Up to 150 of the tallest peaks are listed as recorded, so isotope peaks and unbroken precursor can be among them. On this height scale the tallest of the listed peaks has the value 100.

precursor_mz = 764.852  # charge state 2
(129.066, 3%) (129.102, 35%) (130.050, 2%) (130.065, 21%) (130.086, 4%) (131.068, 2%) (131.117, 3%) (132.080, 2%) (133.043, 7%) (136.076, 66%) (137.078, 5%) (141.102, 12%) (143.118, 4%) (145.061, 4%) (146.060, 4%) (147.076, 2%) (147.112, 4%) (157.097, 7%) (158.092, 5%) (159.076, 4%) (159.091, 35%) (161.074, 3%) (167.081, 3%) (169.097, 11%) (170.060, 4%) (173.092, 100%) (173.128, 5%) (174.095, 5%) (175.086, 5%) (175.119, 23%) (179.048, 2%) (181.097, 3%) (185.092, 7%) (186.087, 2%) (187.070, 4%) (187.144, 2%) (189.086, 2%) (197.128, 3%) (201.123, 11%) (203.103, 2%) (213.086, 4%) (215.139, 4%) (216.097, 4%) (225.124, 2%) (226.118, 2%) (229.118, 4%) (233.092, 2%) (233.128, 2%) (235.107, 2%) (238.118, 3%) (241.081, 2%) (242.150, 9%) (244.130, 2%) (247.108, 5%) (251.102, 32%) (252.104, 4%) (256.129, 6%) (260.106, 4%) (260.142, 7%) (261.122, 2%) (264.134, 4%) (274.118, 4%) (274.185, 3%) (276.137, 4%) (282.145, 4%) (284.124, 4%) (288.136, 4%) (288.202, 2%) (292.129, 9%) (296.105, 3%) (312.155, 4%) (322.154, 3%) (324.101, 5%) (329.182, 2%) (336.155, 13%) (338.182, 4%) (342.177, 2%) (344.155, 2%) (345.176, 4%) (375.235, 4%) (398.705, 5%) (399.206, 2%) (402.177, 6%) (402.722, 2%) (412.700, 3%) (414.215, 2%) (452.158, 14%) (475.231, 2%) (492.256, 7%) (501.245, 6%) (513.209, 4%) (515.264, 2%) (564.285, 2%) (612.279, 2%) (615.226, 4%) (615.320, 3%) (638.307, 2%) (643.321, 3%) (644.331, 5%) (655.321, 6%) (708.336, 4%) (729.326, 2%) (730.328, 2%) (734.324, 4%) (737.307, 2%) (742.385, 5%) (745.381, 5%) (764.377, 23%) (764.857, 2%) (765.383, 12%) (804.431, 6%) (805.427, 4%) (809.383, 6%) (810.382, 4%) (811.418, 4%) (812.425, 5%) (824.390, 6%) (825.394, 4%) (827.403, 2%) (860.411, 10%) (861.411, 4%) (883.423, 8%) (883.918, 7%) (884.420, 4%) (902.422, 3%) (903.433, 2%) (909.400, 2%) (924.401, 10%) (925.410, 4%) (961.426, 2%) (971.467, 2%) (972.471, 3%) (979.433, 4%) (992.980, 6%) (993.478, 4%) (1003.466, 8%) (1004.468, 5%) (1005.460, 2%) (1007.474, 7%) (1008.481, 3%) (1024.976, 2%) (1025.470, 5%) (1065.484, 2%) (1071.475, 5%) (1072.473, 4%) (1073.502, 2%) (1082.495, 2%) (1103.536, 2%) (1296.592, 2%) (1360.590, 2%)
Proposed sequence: IQSGAWVC[Carbamidomethyl]YQYPG, probability 99%
PTMs: carbamidomethylation on C8
Monoisotopic mass: 1527.6816 Da
Matched intensity: 32%
Backbone bonds with an ion: 8 of 12
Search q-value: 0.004
Protein match: Beta-crystallin A3 (CRYBA1, P05813)
Location: 163-175
Cleavage: one end was not made by the enzyme
Residues whose order the peaks leave open: I1-Q2, G4-W6, P12-G13
Explained peaks: y2 at 173.092, Imm-Y at 136.076, Imm-W at 159.091, internal C[Carbamidomethyl]YQ at 452.158, y3 at 336.155, b2 at 242.150, Imm-C(cam) at 133.043, internal SGAW at 402.177, Imm-Y iso1 at 137.078, y2 iso1 at 174.095, b7 at 742.385, b3-NH3 at 312.155, internal C[Carbamidomethyl]YQY at 615.226, internal SGA at 216.097, b6 at 643.321, b8 at 902.422, a6 at 615.320, internal GAWV at 414.215, internal QSGA at 344.155, b3 at 329.182, b2-NH3 at 225.124, b8 iso1 at 903.433, b9 at 1065.484

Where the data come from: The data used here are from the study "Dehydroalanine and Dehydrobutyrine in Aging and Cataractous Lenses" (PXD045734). This sample is of Homo sapiens origin. The sample: material: lens fiber cells; extract: urea-insoluble fraction; lens region: inner nucleus. Digest: trypsin. MS/MS on Q Exactive, fragmentation by HCD.